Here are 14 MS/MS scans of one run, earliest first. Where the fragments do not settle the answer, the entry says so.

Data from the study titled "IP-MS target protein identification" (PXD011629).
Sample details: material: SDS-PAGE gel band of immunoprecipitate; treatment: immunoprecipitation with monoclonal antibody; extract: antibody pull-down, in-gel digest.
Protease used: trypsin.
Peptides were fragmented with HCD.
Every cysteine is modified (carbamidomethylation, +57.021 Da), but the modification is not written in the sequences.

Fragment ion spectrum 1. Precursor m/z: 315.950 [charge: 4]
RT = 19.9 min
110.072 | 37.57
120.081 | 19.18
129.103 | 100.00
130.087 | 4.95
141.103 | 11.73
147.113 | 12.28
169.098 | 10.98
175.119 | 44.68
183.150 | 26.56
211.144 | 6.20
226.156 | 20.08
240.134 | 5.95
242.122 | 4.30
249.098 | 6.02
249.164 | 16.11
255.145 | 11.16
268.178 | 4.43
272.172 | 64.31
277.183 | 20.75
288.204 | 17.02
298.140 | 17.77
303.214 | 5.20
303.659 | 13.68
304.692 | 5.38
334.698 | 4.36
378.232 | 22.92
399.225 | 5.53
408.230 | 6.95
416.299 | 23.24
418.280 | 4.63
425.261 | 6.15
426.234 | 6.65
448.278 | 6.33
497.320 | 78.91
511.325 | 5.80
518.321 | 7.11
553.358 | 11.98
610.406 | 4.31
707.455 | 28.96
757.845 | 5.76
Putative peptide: KPAEKPLPKPR (0.99)
Share of listed intensity explained: 54%; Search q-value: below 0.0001; Protein: Hepatoma-derived growth factor-related protein 2 (HDGFL2, Q7Z4V5); Organism: Homo sapiens
Peak identities:
y1+ 175.119
y2+ 272.172
y4+ 497.320
y4++ 249.164
y5+ 610.406
y6+ 707.455
y7++ 418.280
y9++ 518.321
y10+++ 378.232
b2+ 226.156
b4+ 426.234
y2-NH3+ 255.145
b4-H2O+ 408.230
internal PA-CO 141.103
internal PA 169.098
internal PL-CO 183.150
internal PL 211.144
internal PAE 298.140

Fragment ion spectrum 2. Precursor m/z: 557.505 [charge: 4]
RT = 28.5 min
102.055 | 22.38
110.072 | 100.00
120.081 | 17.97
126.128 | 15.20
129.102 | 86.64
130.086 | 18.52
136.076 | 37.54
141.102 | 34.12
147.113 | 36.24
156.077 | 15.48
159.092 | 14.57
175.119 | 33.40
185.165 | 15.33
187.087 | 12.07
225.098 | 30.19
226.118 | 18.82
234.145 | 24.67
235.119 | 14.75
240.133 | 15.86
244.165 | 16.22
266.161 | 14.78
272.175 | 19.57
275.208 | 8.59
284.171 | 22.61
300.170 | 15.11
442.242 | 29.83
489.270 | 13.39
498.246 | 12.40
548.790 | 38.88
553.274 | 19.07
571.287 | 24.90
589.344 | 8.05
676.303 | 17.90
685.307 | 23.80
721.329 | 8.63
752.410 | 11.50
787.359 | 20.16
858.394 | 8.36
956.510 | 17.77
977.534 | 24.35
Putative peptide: LWSHFQSHMSQASEESAHK (0.90)
Share of listed intensity explained: 58%; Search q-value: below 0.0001; Protein: Zinc finger and BTB domain-containing protein 21 (ZBTB21, Q9ULJ3); Organism: Homo sapiens
Peak identities:
y1+ 147.113
y2+ 284.171
y4+ 442.242
y5+ 571.287
y7+ 787.359
y8+ 858.394
b2+ 300.170
b11++ 685.307
y1-H2O+ 129.102
y1-NH3+ 130.086
y2-H2O+ 266.161
y5-H2O+ 553.274
b11-H2O++ 676.303
a2+ 272.175
internal SH 225.098
Imm-E 102.055
Imm-H 110.072
Imm-F 120.081
Imm-W 159.092

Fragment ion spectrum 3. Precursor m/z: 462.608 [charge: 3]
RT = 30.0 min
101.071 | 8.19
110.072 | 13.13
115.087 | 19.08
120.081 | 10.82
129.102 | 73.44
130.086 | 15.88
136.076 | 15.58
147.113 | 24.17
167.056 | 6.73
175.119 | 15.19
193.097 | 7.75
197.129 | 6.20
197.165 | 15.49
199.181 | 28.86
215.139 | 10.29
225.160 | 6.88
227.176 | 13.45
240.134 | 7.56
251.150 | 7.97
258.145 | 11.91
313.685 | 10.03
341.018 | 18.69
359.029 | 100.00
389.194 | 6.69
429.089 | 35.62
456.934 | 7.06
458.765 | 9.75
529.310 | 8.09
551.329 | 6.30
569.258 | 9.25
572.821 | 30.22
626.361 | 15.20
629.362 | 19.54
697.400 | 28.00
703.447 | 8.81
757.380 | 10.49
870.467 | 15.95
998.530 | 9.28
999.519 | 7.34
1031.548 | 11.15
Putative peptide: KIIDSVRGELQK (0.90)
Share of listed intensity explained: 32%; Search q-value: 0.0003; Protein: Cytoplasmic dynein 1 heavy chain 1 (DYNC1H1, Q14204); Organism: Homo sapiens
Peak identities:
y1+ 147.113
y8++ 458.765
y9+ 1031.548
y10++ 572.821
y11++ 629.362
y1-H2O+ 129.102
y1-NH3+ 130.086
y2-NH3+ 258.145
b2-NH3+ 225.160
p-NH3+++ 456.934
Imm-Q 101.071

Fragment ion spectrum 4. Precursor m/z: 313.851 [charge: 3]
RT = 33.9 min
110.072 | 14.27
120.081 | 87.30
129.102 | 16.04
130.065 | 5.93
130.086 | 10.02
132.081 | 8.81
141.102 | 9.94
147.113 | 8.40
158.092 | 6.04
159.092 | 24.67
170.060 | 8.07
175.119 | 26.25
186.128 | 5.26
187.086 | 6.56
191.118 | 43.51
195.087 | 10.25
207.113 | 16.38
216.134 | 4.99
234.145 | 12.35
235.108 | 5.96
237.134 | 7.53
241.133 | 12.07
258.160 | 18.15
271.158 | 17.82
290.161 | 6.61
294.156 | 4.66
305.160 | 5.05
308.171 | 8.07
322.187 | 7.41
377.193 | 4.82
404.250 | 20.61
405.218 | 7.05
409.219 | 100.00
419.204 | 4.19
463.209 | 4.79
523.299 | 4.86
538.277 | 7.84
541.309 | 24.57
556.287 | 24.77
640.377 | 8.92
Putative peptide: LWVHGLSK (0.99)
Share of listed intensity explained: 30%; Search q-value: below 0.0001
Peak identities:
y1+ 147.113
y2+ 234.145
y4+ 404.250
y5+ 541.309
y5++ 271.158
y6+ 640.377
y1-H2O+ 129.102
y1-NH3+ 130.086
y2-H2O+ 216.134
y5-H2O+ 523.299
y7-NH3++ 405.218
internal VHG 294.156
internal HGL 308.171
Imm-H 110.072
Imm-W 159.092

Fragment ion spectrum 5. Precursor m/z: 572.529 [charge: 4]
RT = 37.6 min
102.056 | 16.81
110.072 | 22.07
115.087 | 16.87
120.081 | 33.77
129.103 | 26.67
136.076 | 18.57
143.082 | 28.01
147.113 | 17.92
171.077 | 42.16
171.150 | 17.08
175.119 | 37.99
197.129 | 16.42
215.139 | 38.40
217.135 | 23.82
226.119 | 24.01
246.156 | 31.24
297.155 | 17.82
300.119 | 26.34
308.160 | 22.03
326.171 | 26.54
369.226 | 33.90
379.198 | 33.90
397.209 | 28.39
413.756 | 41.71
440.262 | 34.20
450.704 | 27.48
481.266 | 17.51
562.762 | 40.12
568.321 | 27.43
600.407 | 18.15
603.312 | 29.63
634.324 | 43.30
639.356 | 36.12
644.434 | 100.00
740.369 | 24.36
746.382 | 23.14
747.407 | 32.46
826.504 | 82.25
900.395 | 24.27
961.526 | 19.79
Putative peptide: AAAPQAWAGPM(ox)EEPPQAQAPPR (0.90)
Share of listed intensity explained: 25%; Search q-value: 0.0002; Protein: Drebrin (DBN1, Q16643); Organism: Homo sapiens
Peak identities:
y1+ 175.119
y3+ 369.226
y4+ 440.262
y5+ 568.321
y6+ 639.356
y9+ 961.526
y9++ 481.266
b2+ 143.082
a2+ 115.087
internal AGP 226.119
internal APQ 297.155
Imm-E 102.056

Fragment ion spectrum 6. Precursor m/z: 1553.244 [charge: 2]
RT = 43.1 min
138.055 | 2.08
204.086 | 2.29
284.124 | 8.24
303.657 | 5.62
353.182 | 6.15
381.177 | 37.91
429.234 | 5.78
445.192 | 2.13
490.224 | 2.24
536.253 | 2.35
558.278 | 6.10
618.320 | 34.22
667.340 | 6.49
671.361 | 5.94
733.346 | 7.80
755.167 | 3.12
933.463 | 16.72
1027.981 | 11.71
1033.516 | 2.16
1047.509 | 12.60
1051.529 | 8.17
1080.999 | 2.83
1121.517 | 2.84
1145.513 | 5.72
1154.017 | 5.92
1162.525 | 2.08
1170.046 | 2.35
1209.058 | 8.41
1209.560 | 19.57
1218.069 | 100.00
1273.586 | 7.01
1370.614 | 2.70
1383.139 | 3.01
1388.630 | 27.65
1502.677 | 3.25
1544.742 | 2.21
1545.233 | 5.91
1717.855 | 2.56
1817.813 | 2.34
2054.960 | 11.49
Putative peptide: LLDSLEPPGEPGPSTNIPENDTVDGREEK (0.90)
Share of listed intensity explained: 81%; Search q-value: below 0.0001; Protein: Protein TFG (TFG, Q92734); Organism: Homo sapiens
Peak identities:
y5+ 618.320
y6+ 733.346
y8+ 933.463
y10+ 1162.525
y12+ 1388.630
y19+ 2054.960
y19++ 1027.981
y23++ 1218.069
b4+ 429.234
b6+ 671.361
b10+ 1051.529
b17+ 1717.855
y10-NH3+ 1145.513
y12-H2O+ 1370.614
y23-H2O++ 1209.058
y23-NH3++ 1209.560
b10-H2O+ 1033.516
p-NH3++ 1544.742
internal PGE 284.124
internal EPPG 381.177
internal DSLE 445.192
p-NH3++ iso1 1545.233

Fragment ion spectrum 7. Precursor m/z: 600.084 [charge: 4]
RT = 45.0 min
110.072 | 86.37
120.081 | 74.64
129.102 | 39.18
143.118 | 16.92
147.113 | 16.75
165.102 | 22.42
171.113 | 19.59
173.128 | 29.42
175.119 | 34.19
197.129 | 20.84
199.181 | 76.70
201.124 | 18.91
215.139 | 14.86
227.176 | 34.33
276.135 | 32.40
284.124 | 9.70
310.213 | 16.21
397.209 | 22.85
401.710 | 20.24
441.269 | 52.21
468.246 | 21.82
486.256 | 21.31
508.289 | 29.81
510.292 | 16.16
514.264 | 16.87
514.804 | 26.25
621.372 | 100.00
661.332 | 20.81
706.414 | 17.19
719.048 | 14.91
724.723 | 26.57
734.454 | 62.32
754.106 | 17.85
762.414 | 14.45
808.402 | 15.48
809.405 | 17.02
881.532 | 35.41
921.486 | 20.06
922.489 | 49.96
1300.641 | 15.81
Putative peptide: ILSLQNHHIIENNHILYLGR (0.90)
Share of listed intensity explained: 35%; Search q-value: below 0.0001; Protein: Protein mono-ADP-ribosyltransferase PARP9 (PARP9, Q8IXQ6); Organism: Homo sapiens
Peak identities:
y1+ 175.119
y4+ 508.289
y5+ 621.372
y6+ 734.454
b2+ 227.176
a2+ 199.181
Imm-H 110.072

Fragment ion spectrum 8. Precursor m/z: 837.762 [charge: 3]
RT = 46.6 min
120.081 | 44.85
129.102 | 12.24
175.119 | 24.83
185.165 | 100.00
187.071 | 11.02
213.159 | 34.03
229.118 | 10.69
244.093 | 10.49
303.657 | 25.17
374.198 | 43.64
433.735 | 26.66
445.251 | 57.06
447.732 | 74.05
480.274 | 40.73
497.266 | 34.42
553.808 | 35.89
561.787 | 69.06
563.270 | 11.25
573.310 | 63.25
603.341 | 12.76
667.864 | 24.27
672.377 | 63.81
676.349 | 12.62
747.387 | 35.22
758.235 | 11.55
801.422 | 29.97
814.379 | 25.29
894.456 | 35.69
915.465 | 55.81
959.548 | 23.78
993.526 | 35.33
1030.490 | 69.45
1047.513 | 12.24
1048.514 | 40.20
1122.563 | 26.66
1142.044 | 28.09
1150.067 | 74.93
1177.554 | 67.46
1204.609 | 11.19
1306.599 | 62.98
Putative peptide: LVPGRHDIAFVEFDNEVQAGAAR (0.99)
Share of listed intensity explained: 63%; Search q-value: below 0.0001
Peak identities:
y1+ 175.119
y5+ 445.251
y6+ 573.310
y7+ 672.377
y8+ 801.422
y9+ 915.465
y10+ 1030.490
y11+ 1177.554
y12+ 1306.599
y21++ 1150.067
b2+ 213.159
b9+ 959.548
b9++ 480.274
b10++ 553.808
b11++ 603.341
b12++ 667.864
a2+ 185.165
internal DI 229.118
internal NE 244.093
internal PGRHD 563.270
internal PGRHDI 676.349
Imm-F 120.081

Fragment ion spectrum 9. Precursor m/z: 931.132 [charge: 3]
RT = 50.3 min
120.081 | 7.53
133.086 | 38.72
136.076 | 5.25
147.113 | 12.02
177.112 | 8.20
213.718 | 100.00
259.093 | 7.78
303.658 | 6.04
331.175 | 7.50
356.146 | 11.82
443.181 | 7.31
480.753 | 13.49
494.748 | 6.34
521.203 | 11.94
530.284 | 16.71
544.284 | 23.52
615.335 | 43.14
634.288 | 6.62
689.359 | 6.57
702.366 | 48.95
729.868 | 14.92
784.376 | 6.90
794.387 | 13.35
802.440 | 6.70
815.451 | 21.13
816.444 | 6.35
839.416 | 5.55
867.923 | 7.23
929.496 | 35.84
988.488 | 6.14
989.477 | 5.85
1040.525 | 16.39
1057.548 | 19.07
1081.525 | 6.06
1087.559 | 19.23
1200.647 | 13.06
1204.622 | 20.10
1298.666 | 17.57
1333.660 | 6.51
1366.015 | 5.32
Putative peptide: VDKDRQM(ox)VVLEEEFQNISPEELK (0.99)
Share of listed intensity explained: 56%; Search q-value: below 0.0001; Protein: Glia maturation factor gamma (GMFG, O60234); Organism: Homo sapiens
Peak identities:
y1+ 147.113
y5+ 615.335
y6+ 702.366
y7+ 815.451
y8+ 929.496
y9+ 1057.548
y10+ 1204.622
y11+ 1333.660
b8+ 988.488
b8++ 494.748
b9+ 1087.559
b9++ 544.284
b10+ 1200.647
b12++ 729.868
b13++ 794.387
b14++ 867.923
y9-NH3+ 1040.525
internal EE 259.093
internal PEE 356.146
internal SPEE 443.181
Imm-F 120.081

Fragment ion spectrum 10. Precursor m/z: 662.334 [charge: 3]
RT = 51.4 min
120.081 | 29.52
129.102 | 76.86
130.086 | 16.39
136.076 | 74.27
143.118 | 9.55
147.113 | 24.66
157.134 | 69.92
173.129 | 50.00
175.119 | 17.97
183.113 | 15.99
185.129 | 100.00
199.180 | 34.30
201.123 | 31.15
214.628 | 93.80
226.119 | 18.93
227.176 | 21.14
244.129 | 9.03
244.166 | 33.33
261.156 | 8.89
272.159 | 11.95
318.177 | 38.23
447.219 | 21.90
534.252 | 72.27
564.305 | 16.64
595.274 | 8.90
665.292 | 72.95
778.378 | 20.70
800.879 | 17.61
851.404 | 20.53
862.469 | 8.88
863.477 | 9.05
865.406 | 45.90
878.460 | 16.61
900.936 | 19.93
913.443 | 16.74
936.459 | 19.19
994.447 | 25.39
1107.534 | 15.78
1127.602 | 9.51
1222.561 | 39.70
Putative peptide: LAVTSYKDIESLMSEGNK (0.99)
Share of listed intensity explained: 74%; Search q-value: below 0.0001; Protein: Kinesin-like protein KIF13B (KIF13B, Q9NQT8); Organism: Homo sapiens
Peak identities:
y1+ 147.113
y2+ 261.156
y3+ 318.177
y4+ 447.219
y5+ 534.252
y6+ 665.292
y7+ 778.378
y8+ 865.406
y9+ 994.447
y10+ 1107.534
y11+ 1222.561
y14++ 800.879
y15++ 851.404
y16++ 900.936
y17++ 936.459
b2+ 185.129
b8+ 878.460
y1-H2O+ 129.102
y1-NH3+ 130.086
y2-NH3+ 244.129
a2+ 157.134
internal VT-CO 173.129
internal VT-H2O 183.113
internal VT 201.123
internal AVT 272.159
Imm-Y 136.076

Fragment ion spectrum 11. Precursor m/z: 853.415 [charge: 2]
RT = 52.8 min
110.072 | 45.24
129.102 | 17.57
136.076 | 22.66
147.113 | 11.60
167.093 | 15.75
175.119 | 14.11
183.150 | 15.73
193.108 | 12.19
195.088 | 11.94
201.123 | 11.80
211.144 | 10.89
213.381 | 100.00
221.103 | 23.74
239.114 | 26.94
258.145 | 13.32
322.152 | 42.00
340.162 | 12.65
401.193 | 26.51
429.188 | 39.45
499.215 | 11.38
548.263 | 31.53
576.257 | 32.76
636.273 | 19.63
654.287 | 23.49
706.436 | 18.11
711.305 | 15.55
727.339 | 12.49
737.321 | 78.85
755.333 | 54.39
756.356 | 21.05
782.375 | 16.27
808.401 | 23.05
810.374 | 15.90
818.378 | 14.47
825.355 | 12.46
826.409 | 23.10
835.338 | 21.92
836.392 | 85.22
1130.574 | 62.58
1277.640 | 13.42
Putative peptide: SFGHFPGPEFLDVEK (0.60)
Peak identities:
y1+ 147.113
y10+ 1130.574
y11+ 1277.640
b4+ 429.188
b5+ 576.257
y1-H2O+ 129.102
y2-H2O+ 258.145
a4+ 401.193
a5+ 548.263
Imm-H 110.072

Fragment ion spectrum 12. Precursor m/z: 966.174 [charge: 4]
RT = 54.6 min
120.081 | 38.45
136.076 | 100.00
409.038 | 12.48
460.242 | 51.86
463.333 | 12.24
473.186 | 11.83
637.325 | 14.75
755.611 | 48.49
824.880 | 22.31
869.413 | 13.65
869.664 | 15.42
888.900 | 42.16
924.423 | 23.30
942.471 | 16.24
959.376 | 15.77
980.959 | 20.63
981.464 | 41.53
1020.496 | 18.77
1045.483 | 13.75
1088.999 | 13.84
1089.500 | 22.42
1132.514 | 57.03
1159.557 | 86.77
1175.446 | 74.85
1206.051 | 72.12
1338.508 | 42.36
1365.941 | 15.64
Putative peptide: TDSTHSSNESEYIFSSEIAEMEDIPSRTEEPSEK (0.90)
Share of listed intensity explained: 78%; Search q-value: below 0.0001; Protein: Unconventional myosin-Va (MYO5A, Q9Y4I1); Organism: Homo sapiens
Peak identities:
y4+ 460.242
y10+ 1159.557
y15++ 888.900
y16++ 924.423
y17++ 980.959
y18++ 1045.483
y19++ 1088.999
y20++ 1132.514
y21++ 1206.051
b9+ 959.376
b11+ 1175.446
b12+ 1338.508
Imm-F 120.081
Imm-Y 136.076
y17++ iso1 981.464
y19++ iso1 1089.500

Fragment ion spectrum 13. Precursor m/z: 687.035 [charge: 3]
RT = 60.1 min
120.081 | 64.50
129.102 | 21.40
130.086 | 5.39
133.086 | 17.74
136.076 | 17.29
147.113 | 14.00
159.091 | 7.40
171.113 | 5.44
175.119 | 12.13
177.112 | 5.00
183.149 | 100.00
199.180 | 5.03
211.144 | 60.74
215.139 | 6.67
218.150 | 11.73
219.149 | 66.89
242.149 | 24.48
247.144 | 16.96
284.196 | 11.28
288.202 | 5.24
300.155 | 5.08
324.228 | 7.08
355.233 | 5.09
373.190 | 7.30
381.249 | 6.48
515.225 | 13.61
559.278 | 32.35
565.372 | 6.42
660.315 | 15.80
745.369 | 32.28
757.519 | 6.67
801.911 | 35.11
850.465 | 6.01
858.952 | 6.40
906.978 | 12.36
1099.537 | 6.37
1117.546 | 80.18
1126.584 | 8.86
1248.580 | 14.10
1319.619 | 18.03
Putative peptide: FVPIIGIAMPLSSRDDEAK (0.90)
Share of listed intensity explained: 85%; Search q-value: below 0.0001; Protein: Sacsin (SACS, Q9NZJ4); Organism: Homo sapiens
Peak identities:
y1+ 147.113
y2+ 218.150
y10+ 1117.546
y10++ 559.278
y11+ 1248.580
y12+ 1319.619
y12++ 660.315
y14++ 745.369
y15++ 801.911
y17++ 906.978
b2+ 247.144
y1-H2O+ 129.102
y1-NH3+ 130.086
y10-H2O+ 1099.537
a2+ 219.149
internal IG 171.113
internal PI-CO 183.149
internal PI 211.144
internal GIA 242.149
internal IIG 284.196
internal PII 324.228
internal IGIA 355.233
internal GIAM 373.190
internal PIIG 381.249
internal PIIGIA 565.372
Imm-F 120.081

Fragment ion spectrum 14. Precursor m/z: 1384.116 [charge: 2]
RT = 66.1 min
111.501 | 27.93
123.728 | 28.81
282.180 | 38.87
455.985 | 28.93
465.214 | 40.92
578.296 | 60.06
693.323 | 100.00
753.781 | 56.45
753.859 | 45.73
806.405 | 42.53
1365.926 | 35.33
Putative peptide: LPLASMDENAMDANMDELLDLCTGK (0.60)
Peak identities:
y4+ 465.214
y5+ 578.296
y6+ 693.323
y7+ 806.405
internal PLA 282.180